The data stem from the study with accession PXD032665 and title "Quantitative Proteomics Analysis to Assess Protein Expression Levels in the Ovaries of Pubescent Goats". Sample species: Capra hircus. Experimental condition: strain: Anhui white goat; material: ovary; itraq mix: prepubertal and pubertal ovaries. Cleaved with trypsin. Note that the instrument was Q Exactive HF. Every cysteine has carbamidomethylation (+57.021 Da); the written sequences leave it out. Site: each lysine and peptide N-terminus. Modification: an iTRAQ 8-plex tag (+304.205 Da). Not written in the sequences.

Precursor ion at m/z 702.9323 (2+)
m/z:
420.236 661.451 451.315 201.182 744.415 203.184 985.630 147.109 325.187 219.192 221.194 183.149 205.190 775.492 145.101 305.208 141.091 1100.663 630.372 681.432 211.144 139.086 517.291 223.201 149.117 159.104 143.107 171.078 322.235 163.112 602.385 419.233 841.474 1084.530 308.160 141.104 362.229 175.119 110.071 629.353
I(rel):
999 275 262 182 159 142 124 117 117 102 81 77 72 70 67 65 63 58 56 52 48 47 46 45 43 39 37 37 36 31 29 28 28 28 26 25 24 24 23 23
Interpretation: DPLNPIK - secure, 99%
Calculated monoisotopic mass: 1403.8598 Da
Precursor mass error: -6.9 ppm
Intensity explained: 61%
Backbone bonds with an ion: 6 of 6
Measured neutral mass: 1403.850 Da
Order not shown by the fragments: none
Annotation: 451.315 -> y1+; 661.451 -> y3+; 775.492 -> y4+; 985.630 -> y6+; 420.236 -> b1+; 517.291 -> b2+; 630.372 -> b3+; 744.415 -> b4+; 841.474 -> b5+; 183.149 -> internal PL-CO; 211.144 -> internal PL; 325.187 -> internal PLN; 305.208 -> tag ion